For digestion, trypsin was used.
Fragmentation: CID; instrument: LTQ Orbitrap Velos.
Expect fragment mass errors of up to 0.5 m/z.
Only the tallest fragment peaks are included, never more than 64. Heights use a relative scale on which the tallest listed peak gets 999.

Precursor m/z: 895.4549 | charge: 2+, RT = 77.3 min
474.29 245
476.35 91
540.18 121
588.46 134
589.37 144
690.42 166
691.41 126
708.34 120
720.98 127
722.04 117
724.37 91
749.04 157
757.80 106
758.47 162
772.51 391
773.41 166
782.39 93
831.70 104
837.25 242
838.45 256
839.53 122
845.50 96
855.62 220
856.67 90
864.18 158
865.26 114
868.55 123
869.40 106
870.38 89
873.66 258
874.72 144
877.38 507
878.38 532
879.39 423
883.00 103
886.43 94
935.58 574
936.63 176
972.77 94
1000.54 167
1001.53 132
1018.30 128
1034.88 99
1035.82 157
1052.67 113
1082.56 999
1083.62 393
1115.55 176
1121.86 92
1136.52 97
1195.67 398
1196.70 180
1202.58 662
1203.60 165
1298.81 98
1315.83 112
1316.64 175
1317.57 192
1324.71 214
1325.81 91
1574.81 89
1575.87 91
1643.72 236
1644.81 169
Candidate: NTSYEIFYNALDIVK
Match probability: 99%
Formula: C83H124N18O26 | Monoisotopic mass: 1788.8934 Da | Error: +1.0 ppm | Share of listed intensity explained: 44% | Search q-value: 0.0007 | Measured neutral mass: 1788.895 Da | Residues the ladder does not order: N1-T2, S3-Y4, N9-L11, D12-V14
Fragment ions: y4 474.29; b6 708.34; y7 772.51; y7 M+1 773.41; y14++ or b7-NH3 838.45; prec-H2O++ 886.43; y8 935.58; y8 M+1 936.63; b8-H2O 1000.54; b8-H2O M+1 1001.53; y9 1082.56; y9 M+1 1083.62; b9-NH3 1115.55; y10 1195.67; y10 M+1 1196.70; b11 1316.64; y11 1324.71; y11 M+1 1325.81; y13 1574.81; y13 M+1 1575.87; b14 1643.72; b14 M+1 1644.81